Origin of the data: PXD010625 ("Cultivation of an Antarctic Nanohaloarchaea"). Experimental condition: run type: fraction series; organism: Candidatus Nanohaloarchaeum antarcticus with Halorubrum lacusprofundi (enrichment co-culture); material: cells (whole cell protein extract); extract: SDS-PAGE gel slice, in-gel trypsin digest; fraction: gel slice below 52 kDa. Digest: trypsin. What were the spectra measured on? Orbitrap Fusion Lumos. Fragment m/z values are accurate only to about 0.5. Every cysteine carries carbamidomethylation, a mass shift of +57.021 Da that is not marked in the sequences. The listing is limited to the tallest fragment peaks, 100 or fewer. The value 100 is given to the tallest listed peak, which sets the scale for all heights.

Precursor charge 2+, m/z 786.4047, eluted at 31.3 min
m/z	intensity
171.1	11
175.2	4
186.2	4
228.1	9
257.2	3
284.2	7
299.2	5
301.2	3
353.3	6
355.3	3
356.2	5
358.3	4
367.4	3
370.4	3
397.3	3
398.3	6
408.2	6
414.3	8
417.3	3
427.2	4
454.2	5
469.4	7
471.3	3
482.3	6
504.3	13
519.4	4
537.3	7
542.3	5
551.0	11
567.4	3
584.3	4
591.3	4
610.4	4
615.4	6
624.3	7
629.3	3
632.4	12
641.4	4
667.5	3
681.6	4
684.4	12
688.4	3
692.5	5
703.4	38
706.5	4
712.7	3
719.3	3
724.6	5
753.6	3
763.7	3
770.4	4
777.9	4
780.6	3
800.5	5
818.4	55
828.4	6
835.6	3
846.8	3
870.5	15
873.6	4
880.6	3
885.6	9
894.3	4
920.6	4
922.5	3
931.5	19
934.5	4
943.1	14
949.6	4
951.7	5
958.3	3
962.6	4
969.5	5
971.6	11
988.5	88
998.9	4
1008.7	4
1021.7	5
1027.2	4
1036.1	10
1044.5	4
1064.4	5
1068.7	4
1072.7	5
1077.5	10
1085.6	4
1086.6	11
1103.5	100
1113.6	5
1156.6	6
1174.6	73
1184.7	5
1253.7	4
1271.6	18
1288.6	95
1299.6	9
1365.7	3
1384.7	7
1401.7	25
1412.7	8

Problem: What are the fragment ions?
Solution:
1103.5: y10
1288.6: y12
988.5: y9
1174.6: y11
818.4: y7
703.4: y6
1401.7: y13
931.5: y8
1271.6: y12-NH3
504.3: y4
632.4: y5
971.6: y9-NH3
1086.6: y10-NH3
171.1: b2
284.2: b3
1384.7: y13-NH3
624.3: b7-NH3
469.4: b5
615.4: y5-NH3
1156.6: y11-H2O
398.3: b4
800.5: y7-H2O
175.2: y1
1085.6: y10-H2O
584.3: b6
641.4: b7
417.3: y3
567.4: b6-NH3
922.5: b10-H2O

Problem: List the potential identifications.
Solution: AVINADGLDAQSLER
Chance of being right: 0.99

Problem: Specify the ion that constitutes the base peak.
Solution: The peak at m/z 1103.5 is the ion y10, which here means the last 10 residues (DGLDAQSLER), charge 1+.